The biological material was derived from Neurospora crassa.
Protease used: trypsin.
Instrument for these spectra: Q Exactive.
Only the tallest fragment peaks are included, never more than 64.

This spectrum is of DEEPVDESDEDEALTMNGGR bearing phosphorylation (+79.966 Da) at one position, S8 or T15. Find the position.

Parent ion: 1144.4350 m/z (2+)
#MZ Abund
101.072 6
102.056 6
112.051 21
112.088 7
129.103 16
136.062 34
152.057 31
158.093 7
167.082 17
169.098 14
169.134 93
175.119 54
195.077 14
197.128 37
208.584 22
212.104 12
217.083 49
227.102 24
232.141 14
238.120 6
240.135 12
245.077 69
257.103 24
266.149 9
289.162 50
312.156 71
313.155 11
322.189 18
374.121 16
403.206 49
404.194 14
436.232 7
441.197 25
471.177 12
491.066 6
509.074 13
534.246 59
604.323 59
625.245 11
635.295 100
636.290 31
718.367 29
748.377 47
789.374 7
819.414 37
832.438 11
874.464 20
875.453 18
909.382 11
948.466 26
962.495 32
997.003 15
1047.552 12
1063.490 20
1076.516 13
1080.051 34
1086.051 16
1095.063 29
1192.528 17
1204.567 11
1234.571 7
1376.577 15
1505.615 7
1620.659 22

Agreement with y6 at 635.295, y7 at 748.377 and y8 at 819.414 is found for S8 but not for T15. Site assignment: S8 (DEEPVDES[+79.9663]DEDEALTMNGGR).

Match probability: 0.99
Fragment matches: [(102.056, "imm. E"), (112.088, "imm. R-NH3"), (158.093, "y1-NH3"), (169.134, "internal PV-CO"), (175.119, "y1"), (197.128, "internal PV"), (217.083, "a2"), (227.102, "internal EP"), (232.141, "y2"), (245.077, "b2"), (289.162, "y3"), (312.156, "internal PVD"), (374.121, "b3"), (403.206, "y4"), (441.197, "internal EPVD"), (471.177, "b4"), (534.246, "y5"), (635.295, "y6"), (748.377, "y7"), (819.414, "y8"), (948.466, "y9"), (1063.490, "y10"), (1192.528, "y11"), (1376.577, "y13-H3PO4"), (1505.615, "y14-H3PO4"), (1620.659, "y15-H3PO4")]